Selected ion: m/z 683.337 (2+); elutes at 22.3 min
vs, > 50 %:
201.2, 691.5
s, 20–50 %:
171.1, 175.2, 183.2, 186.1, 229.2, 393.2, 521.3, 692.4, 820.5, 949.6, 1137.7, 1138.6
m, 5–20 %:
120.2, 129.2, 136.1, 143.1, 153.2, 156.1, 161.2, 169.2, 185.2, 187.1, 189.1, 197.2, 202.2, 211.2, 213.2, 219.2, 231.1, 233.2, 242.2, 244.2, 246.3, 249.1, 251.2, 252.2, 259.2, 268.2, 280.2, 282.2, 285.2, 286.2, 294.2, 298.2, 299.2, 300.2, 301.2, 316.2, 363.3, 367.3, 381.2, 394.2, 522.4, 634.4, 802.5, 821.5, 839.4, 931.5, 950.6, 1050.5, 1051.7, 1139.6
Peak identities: 175.2 [y1], 246.3 [y2], 393.2 [y3], 521.3 [y4], 634.4 [y5], 691.5 [y6], 820.5 [y7], 949.6 [y8], 1050.5 [y9], 1137.7 [y10], 229.2 [b2], 316.2 [b3], 802.5 [y7-H2O], 931.5 [y8-H2O], 211.2 [b2-H2O], 298.2 [b3-H2O], 201.2 [a2], 120.2 [imm. F], 522.4 [y4 13C], 692.4 [y6 13C], 821.5 [y7 13C], 950.6 [y8 13C], 1051.7 [y9 13C], 1138.6 [y10 13C]
Possible identities:
#1 EVSTEEGLQFAR 99%
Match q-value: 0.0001; Protein: small monomeric GTPase (409388, A0A7M7ILQ0); Protein positions: 132-143; Species: Apis mellifera; Measured neutral mass: 1364.659 Da

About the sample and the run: The sample was prepared from Apis mellifera. The sample: material: hemocytes; extract: cell-surface tryptic shaving peptides. The sample was digested using trypsin. Fragmentation: HCD; instrument: Orbitrap Exploris 240. Low-resolution MS/MS; allow 0.5 m/z on fragment masses.